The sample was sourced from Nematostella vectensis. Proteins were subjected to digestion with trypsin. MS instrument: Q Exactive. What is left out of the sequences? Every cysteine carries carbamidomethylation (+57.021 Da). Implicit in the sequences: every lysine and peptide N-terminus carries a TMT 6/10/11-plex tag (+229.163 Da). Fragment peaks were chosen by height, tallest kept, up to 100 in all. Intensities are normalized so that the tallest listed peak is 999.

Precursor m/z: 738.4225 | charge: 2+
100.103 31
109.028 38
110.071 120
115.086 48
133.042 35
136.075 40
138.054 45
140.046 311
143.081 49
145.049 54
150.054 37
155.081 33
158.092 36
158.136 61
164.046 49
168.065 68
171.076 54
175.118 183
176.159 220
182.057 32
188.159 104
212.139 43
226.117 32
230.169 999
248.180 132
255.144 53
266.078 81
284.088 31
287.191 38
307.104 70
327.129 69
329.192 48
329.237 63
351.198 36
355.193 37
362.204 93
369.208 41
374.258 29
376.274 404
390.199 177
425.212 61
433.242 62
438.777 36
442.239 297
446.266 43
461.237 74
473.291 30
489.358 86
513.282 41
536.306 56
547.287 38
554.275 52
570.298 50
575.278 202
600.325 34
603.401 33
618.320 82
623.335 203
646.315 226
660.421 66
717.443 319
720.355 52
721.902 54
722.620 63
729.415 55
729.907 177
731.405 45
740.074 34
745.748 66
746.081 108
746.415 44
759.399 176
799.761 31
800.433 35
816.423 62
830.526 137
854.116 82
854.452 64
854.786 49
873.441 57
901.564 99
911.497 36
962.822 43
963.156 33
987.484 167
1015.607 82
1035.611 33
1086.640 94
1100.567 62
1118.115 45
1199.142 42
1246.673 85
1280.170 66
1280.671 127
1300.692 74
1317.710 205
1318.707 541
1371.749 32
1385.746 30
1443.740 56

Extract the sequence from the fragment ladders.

With a charge of 2+, the precursor at m/z 738.4225 amounts to 1474.830 Da as a neutral molecule.

y ladder as read from the C-terminus, with water plus a proton (19.018) as the base:
y1 376.274: +357.256 = K(+229.16)
y2 489.358: +113.084 = L/I
y3 603.401: +114.043 = N
y4 660.421: +57.020 = G
y5 717.443: +57.022 = G
y6 830.526: +113.083 = L/I
y7 901.564: +71.038 = A
y8 1015.607: +114.043 = N
y9 1086.640: +71.033 = A
Last y ion to MH+: 389.20 = C(+57.02) with the terminal +229.16

b ions, from the N-terminus, starting at a proton (1.007):
b1 390.199: +389.192 = C(+57.02) with the terminal +229.16
b2 461.237: +71.038 = A
b3 575.278: +114.041 = N
b4 646.315: +71.037 = A
b5 759.399: +113.084 = L/I
b6 816.423: +57.024 = G
b7 873.441: +57.018 = G
b8 987.484: +114.043 = N
b9 1100.567: +113.083 = L/I
From the final b ion to the full peptide (MH+, water subtracted): 357.26 = K(+229.16)

CANALGGNIK, calculated mass 1474.833 Da, is the peptide that was matched. Caveat: nothing in these steps tells L from I.

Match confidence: firm
Peak annotations: intact tag at 230.169, y1 at 376.274, y5 at 717.443, b4 at 646.315, b3 at 575.278, p-NH3++ at 729.907, b1 at 390.199, b5 at 759.399, b8 at 987.484, y6 at 830.526, y7 at 901.564, y9 at 1086.640, a1 at 362.204, y2 at 489.358, y8 at 1015.607, a4 at 618.320, b2 at 461.237, y4 at 660.421, b6 at 816.423, b9 at 1100.567, a2 at 433.242, b7 at 873.441, p-H2O++ at 729.415, a5 at 731.405, a3 at 547.287, immonium C(cam) at 133.042, y3 at 603.401